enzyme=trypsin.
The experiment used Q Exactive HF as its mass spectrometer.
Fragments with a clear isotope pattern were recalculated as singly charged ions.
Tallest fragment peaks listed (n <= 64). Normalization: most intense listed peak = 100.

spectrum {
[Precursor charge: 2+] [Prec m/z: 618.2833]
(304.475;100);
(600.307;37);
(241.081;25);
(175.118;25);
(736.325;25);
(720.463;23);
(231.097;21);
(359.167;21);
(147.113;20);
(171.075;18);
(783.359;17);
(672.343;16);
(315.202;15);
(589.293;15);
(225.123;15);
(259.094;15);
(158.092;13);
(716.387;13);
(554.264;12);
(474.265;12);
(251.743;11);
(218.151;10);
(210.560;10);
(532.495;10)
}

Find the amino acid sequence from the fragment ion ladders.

Since the precursor at m/z 618.2833 has charge 2+, its neutral mass is 1234.552 Da.

y ions: C-terminus first, starting mass water plus a proton (19.018):
y1 147.113: +128.095 = K
y2 218.151: +71.038 = A
y4 474.265: +256.114 = a gap consistent with Q + Q
y5 589.293: +115.028 = D
y6 736.325: +147.032 = M(+15.99)
Remainder from the last y ion to MH+: 499.23 = a stretch that the mass alone does not identify

Reading, N- to C-terminus: [499.23 Da]M(ox)D[256.114 Da]AK (unresolved stretches are given as masses).

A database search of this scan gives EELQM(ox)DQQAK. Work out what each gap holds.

499.23 = EELQ (calculated 499.228)
256.114 = QQ (calculated 256.117)
Peptide mass: 1234.550 Da (calculated).

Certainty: high
Fragment ions: y1 +K = 147.113 | y2 +A = 218.151 | y4 +QQ = 474.265 | y5 +D = 589.293 | y6 +M(ox) = 736.325 | b2 +EE = 259.094 | b2-H2O = 241.081 | a2 = 231.097